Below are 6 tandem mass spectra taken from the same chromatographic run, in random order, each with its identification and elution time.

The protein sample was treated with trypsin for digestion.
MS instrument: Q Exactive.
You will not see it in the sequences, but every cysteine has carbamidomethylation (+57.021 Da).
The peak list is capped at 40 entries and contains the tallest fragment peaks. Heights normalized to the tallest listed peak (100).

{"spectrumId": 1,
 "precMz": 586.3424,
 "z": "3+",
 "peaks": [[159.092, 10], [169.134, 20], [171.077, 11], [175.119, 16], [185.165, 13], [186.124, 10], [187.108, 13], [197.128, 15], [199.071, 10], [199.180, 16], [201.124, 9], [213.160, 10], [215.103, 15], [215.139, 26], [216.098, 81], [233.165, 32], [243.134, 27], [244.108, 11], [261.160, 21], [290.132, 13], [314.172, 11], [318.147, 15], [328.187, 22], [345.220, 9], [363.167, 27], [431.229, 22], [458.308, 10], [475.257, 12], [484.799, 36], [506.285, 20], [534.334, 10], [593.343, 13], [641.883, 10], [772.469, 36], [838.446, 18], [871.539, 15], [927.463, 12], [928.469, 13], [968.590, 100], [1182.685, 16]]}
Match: TNFIVDVPVGKELLGR
Estimated probability: 0.99
Other contenders: none in contention
Interpreted peaks: 169.134 VP-CO internal, 175.119 y1, 185.165 IV-CO internal, 186.124 GK internal, 187.108 VD-CO internal, 197.128 VP internal, 199.071 b2-NH3, 213.160 IV internal, 215.103 VD internal, 215.139 EL-CO internal, 216.098 b2, 233.165 FI-CO internal, 243.134 EL internal, 261.160 FI internal, 314.172 VDV internal, 328.187 IVD internal, 363.167 b3, 458.308 y4, 475.257 FIVD internal, 484.799 y9 2+, 534.334 y10 2+, 772.469 y7, 871.539 y8, 968.590 y9, 1182.685 y11
Recorded at 115.0 min

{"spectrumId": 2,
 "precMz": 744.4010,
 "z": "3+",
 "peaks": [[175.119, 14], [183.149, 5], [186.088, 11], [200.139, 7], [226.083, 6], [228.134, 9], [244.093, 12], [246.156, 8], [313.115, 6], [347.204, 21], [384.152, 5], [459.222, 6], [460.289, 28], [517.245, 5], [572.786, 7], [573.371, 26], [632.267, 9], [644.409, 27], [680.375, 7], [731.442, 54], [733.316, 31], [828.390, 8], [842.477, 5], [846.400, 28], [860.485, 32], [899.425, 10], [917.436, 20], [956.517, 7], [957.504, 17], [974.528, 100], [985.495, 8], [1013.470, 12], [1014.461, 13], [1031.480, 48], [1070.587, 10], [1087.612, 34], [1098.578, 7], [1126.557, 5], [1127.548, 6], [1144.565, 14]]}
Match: TPGFSGADLANLLNESAILTAR
Estimated probability: 0.99
Other contenders: none in contention
Interpreted peaks: 175.119 y1, 186.088 AN internal, 226.083 NE-H2O internal, 228.134 a3, 244.093 NE internal, 246.156 y2, 347.204 y3, 460.289 y4, 517.245 PGFSGA internal, 573.371 y5, 644.409 y6, 731.442 y7, 733.316 b8, 828.390 b9-H2O, 842.477 y8-H2O, 846.400 b9, 860.485 y8, 899.425 b10-H2O, 917.436 b10, 956.517 y9-H2O, 957.504 y9-NH3, 974.528 y9, 1013.470 b11-H2O, 1014.461 b11-NH3, 1031.480 b11, 1070.587 y10-NH3, 1087.612 y10, 1126.557 b12-H2O, 1127.548 b12-NH3, 1144.565 b12
Recorded at 144.2 min

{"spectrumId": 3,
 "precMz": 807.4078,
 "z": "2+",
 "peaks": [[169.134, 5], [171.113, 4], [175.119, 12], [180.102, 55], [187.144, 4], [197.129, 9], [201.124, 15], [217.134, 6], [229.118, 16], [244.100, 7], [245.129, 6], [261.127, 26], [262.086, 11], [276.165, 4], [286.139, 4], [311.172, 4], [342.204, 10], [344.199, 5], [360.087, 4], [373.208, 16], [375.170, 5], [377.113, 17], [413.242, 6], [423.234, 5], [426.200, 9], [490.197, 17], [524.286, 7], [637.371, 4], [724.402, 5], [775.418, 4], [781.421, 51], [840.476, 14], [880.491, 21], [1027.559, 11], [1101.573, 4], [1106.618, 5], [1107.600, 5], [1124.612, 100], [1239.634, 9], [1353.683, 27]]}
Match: IM[Oxidation]NDPFVGSLTFTR
Estimated probability: 0.99
Other contenders: none in contention
Interpreted peaks: 175.119 y1, 197.129 b2-CH4SO, 201.124 SL internal, 217.134 PF-CO internal, 245.129 PF internal, 261.127 b2, 262.086 M[Oxidation]N internal, 276.165 y2, 311.172 b3-CH4SO, 344.199 PFV internal, 375.170 b3, 377.113 M[Oxidation]ND internal, 423.234 y3, 426.200 b4-CH4SO, 490.197 b4, 524.286 y4, 637.371 y5, 724.402 y6, 781.421 y7, 880.491 y8, 1027.559 y9, 1124.612 y10, 1239.634 y11, 1353.683 y12
Recorded at 106.5 min

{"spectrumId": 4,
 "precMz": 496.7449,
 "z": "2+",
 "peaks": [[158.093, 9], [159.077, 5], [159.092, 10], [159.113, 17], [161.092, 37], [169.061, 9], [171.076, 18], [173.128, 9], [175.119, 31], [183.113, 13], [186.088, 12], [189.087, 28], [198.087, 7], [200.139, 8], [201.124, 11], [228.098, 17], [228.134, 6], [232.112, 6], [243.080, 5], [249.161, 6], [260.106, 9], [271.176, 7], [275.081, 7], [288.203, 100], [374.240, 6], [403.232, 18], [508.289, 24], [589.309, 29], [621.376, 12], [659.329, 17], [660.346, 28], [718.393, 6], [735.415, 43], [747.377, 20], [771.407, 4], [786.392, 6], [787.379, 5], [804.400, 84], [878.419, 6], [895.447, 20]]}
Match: STGSAWDLR
Estimated probability: 0.99
Other contenders: none in contention
Interpreted peaks: 158.093 y1-NH3, 159.077 TG internal, 159.092 immonium W, 161.092 a2, 171.076 b2-H2O, 175.119 y1, 189.087 b2, 228.098 b3-H2O, 271.176 y2-NH3, 288.203 y2, 403.232 y3, 589.309 y4, 660.346 y5, 747.377 y6, 786.392 y7-H2O, 787.379 y7-NH3, 804.400 y7
Recorded at 56.7 min

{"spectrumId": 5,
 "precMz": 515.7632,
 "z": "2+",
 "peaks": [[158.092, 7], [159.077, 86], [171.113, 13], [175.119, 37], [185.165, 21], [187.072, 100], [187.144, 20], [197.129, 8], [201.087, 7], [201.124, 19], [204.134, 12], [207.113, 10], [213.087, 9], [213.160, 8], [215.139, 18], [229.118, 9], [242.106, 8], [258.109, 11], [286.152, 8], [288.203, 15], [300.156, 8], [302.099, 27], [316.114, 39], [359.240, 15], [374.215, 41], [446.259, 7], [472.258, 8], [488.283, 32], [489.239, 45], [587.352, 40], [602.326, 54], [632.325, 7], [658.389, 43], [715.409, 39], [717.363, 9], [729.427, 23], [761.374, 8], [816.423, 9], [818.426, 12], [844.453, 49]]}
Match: GEDAAVEALR
Estimated probability: 0.99
Other contenders: none in contention
Interpreted peaks: 158.092 y1-NH3, 159.077 a2, 171.113 AV internal, 175.119 y1, 187.072 b2, 201.087 EA internal, 201.124 VE-CO internal, 229.118 VE internal, 258.109 DAA internal, 288.203 y2, 300.156 AVE internal, 302.099 b3, 316.114 EDA internal, 359.240 y3, 488.283 y4, 587.352 y5, 658.389 y6, 729.427 y7, 844.453 y8
Recorded at 46.8 min

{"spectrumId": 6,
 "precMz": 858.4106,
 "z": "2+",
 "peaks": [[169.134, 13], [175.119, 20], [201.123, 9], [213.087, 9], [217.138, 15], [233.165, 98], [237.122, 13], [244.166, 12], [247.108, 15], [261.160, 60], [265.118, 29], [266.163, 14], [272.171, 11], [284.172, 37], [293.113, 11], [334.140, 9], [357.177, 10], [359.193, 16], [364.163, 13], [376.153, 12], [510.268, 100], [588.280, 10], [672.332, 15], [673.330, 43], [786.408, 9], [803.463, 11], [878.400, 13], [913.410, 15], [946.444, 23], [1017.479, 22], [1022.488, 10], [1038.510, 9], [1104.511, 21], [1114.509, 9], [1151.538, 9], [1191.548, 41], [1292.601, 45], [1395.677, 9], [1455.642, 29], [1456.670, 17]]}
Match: FLYTSSACIYPEHK
Estimated probability: 0.99
Other contenders: none in contention
Interpreted peaks: 233.165 a2, 237.122 YT-CO internal, 247.108 YT-H2O internal, 261.160 b2, 265.118 YT internal, 266.163 y2-H2O, 284.172 y2, 364.163 PEH internal, 510.268 y4, 673.330 y5, 786.408 y6, 946.444 y7, 1017.479 y8, 1104.511 y9, 1191.548 y10, 1292.601 y11, 1455.642 y12
Recorded at 72.1 min